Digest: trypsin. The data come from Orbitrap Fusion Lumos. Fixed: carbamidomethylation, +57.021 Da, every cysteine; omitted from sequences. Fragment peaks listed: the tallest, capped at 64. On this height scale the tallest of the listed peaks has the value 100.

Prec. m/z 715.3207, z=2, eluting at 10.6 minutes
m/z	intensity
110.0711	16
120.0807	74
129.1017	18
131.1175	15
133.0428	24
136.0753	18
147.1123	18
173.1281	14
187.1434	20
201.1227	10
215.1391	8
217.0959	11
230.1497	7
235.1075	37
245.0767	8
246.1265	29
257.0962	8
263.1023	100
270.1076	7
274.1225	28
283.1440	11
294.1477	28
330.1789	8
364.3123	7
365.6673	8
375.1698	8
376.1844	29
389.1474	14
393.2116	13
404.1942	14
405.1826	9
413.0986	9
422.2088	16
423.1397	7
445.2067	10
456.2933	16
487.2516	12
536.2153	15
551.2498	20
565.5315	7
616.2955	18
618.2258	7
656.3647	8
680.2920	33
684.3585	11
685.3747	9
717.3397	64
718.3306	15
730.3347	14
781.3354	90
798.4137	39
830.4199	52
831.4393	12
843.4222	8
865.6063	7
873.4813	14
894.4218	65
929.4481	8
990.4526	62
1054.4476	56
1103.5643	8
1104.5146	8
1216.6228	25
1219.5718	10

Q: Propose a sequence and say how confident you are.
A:
  FDLCLTEEQM(ox)K (confidence 99%)

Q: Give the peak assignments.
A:
mz,ion
120.0807,imm. F
129.1017,y1-H2O
133.0428,imm. C(cam)
147.1123,y1
187.1434,LT-CO internal
215.1391,LT internal
230.1497,y2-CH4SO
235.1075,a2
246.1265,LC-CO internal
263.1023,b2
274.1225,LC internal
294.1477,y2
375.1698,CLT internal
376.1844,b3
389.1474,DLC internal
404.1942,y3-H2O
405.1826,y3-NH3
422.2088,y3
487.2516,y4-CH4SO
536.2153,b4
551.2498,y4
616.2955,y5-CH4SO
680.2920,y5
717.3397,y6-CH4SO
781.3354,y6
830.4199,y7-CH4SO
894.4218,y7
990.4526,y8-CH4SO
1054.4476,y8

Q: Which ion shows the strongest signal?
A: The annotation at m/z 263.1023 is b2, which stands for the first 2 residues (FD), charge 1+.